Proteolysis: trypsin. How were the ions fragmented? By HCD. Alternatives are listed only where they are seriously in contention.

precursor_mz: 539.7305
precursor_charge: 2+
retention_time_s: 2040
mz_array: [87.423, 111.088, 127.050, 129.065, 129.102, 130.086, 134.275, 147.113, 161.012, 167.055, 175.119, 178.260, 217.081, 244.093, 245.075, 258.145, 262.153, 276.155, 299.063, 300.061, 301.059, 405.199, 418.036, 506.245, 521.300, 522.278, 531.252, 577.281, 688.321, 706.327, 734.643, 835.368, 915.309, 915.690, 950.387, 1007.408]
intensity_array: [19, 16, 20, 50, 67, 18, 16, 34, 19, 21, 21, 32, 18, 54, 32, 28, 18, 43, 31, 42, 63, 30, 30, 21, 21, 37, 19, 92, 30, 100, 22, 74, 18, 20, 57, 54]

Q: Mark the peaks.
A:
147.113: y1
276.155: y2
405.199: y3
506.245: y4
577.281: y5
706.327: y6
835.368: y7
950.387: y8
1007.408: y9
129.065: b2
244.093: b3
129.102: y1-H2O
130.086: y1-NH3
258.145: y2-H2O
688.321: y6-H2O
217.081: int DE-CO
245.075: int DE

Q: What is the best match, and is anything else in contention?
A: AGDEEATEEK
How sure: 0.99
Other candidates: none